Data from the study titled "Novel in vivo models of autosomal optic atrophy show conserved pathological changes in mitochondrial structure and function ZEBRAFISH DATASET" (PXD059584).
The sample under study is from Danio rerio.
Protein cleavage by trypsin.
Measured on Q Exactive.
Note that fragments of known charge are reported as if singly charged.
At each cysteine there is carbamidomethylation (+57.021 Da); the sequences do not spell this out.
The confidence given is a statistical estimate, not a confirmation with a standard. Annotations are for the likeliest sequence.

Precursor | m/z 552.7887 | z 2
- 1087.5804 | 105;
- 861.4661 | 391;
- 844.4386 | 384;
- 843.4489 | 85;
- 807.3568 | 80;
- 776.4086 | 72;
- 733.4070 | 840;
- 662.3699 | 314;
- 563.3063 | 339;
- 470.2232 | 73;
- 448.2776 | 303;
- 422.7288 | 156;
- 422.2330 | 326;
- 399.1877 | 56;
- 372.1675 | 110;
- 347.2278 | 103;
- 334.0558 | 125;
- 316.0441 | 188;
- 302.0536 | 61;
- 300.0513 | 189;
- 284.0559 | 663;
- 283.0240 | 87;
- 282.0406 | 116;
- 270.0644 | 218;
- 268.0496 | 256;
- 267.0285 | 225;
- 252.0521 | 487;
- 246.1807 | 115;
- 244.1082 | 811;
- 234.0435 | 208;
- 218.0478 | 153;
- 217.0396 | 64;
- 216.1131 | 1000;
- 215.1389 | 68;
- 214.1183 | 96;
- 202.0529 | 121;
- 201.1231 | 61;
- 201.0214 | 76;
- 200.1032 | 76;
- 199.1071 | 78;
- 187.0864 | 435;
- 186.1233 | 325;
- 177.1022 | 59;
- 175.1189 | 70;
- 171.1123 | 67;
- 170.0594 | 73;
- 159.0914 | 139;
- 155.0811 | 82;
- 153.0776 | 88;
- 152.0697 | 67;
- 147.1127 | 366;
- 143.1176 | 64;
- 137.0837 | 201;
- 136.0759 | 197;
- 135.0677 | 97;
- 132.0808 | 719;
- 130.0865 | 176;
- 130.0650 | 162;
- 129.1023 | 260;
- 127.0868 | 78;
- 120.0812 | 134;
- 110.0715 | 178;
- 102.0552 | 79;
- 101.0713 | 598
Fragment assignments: 101.07 (immonium Q), 129.10 (y_1-H2O+), 130.09 (y_1-NH3+), 143.12 (int(AV-CO)), 147.11 (y_1+), 159.09 (immonium W), 171.11 (int(AV)), 200.10 (int(QA)), 201.12 (int(TV)), 216.11 (a_2+), 244.11 (b_2+), 246.18 (y_2+), 347.23 (y_3+), 372.17 (b_3+), 422.23 (y_8-H2O++), 422.73 (y_8-NH3++), 448.28 (y_4+), 563.31 (y_5+), 662.37 (y_6+), 733.41 (y_7+), 843.45 (y_8-H2O+), 844.44 (y_8-NH3+), 861.47 (y_8+)
Proposed sequence: GWQAVDTTVK - 0.99
Formula: C49H77N13O16; Theoretical neutral mass: 1103.5611 Da; Precursor error: +1.6 ppm; From protein: Titin isoform X1 (ttn.2, A0AC58GHF7); Location: 12767-12776; Organism: Danio rerio; Precursor neutral mass: 1103.563 Da; Order not fixed by the main ion series: G1-W2